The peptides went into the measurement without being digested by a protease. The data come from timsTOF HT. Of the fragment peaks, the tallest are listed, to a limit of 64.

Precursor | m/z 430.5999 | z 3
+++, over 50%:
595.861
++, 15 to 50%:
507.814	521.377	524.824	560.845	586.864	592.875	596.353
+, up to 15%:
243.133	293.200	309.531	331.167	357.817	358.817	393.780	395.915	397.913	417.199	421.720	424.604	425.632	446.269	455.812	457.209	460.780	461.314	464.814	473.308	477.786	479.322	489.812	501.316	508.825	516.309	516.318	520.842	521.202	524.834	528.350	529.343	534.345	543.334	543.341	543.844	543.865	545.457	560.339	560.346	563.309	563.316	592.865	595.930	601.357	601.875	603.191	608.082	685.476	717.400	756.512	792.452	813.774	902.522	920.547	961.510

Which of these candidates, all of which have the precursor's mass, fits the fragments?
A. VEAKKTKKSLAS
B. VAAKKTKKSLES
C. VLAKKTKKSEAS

Option: B; peptide: VAAKKTKKSLES. b and y ion matches: 2 for A, 9 for B and 2 for C.

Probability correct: 0.99
Annotation: y4-H2O at 417.199, y8++ at 460.780, y9-NH3++ at 516.309, y9++ at 524.824, b10++ at 528.350, y10++ at 560.339, y5 at 563.309, y11-H2O++ at 586.864, b11++ at 592.875, y11++ at 595.861, y7 at 792.452, y8 at 920.547